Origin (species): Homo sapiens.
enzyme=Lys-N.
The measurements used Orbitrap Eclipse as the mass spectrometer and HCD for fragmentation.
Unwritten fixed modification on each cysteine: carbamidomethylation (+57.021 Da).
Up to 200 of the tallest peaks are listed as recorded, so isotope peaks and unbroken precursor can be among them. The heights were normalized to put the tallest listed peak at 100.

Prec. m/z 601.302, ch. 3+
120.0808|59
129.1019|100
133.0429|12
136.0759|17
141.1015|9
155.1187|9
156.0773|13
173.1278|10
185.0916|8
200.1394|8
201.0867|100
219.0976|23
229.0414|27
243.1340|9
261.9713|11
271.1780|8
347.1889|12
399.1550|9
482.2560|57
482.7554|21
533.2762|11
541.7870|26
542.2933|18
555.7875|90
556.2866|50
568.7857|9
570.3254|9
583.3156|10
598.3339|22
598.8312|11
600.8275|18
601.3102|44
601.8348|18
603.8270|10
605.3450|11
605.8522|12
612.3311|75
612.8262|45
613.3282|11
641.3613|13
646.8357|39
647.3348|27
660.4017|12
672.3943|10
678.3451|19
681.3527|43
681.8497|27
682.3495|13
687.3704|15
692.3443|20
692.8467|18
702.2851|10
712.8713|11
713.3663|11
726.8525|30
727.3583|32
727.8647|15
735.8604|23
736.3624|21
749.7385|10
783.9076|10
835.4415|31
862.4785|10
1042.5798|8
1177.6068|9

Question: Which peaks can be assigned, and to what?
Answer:
219.0976: y2
200.1394: b2
271.1780: b3
641.3613: b6
835.4415: b8
482.2560: b9(2+)
555.7875: b10(2+)
612.3311: b11(2+)
692.3443: b12(2+)
735.8604: b13(2+)
201.0867: y2-H2O
681.3527: b7-NH3
726.8525: b13-H2O(2+)
243.1340: IE internal
120.0808: immonium F
133.0429: immonium C(cam)
482.7554: b9(2+) iso1
556.2866: b10(2+) iso1
692.8467: b12(2+) iso1
727.3583: b13-H2O(2+) iso1
727.8647: b13-H2O(2+) iso2
736.3624: b13(2+) iso1

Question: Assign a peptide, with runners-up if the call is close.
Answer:
  KAALQEGHQFLCSIEA 99%